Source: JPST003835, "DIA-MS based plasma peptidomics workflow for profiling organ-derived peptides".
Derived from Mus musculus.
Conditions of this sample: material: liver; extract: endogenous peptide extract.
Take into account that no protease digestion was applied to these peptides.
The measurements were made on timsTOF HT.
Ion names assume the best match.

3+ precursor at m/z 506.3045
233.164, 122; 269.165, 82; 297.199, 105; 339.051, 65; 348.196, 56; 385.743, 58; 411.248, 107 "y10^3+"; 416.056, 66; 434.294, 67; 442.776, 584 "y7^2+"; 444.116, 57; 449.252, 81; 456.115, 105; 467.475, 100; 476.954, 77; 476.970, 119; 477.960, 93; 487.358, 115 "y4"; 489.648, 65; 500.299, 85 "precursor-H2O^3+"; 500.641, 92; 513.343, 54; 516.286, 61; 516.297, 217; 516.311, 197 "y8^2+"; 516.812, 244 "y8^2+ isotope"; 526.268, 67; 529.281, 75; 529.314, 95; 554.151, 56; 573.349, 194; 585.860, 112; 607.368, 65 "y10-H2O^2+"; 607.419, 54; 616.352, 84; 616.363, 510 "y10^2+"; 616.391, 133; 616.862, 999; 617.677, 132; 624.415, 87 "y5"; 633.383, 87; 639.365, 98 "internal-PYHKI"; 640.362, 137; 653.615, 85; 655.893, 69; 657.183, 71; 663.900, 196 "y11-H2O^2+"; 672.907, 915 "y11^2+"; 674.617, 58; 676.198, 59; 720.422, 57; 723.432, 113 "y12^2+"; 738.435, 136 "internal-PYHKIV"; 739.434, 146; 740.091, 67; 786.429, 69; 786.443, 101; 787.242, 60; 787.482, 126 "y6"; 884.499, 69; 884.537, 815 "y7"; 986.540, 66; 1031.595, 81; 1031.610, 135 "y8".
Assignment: ATLSLFPYHKIVK
Confidence: 99%
Formula: C74H117N17O17
Matched intensity: 47%
Bonds covered: 8 of 12
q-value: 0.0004
Organism: Mus musculus
Precursor neutral mass: 1515.892 Da
Stretches of unproven order: S4-L5, K10-K13